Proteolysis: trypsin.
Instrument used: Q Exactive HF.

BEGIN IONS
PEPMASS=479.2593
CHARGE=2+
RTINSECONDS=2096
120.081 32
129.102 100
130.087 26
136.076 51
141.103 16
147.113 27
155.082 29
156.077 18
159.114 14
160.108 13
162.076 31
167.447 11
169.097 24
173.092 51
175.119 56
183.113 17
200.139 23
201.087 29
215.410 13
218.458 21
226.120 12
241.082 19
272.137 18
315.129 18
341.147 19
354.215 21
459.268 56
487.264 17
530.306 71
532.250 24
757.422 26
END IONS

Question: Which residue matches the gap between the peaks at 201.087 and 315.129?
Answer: The match is asparagine (N): gap 114.042, residue mass 114.043.

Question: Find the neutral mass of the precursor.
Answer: 956.504 Da, the result of (m/z minus 1.00728) times 2.

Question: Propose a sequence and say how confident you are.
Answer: AENLAGLNR (99%)

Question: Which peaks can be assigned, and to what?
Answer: a2 (173.092) | y1 (175.119) | b2 (201.087) | y2-NH3 (272.137) | b3 (315.129) | y4 (459.268) | y5 (530.306)

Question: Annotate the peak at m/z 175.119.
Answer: m/z 175.119 is labelled y1, which refers to the last residue (R), charge 1+.

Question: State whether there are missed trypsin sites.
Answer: Zero.

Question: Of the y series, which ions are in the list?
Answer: y1, y4 and y5.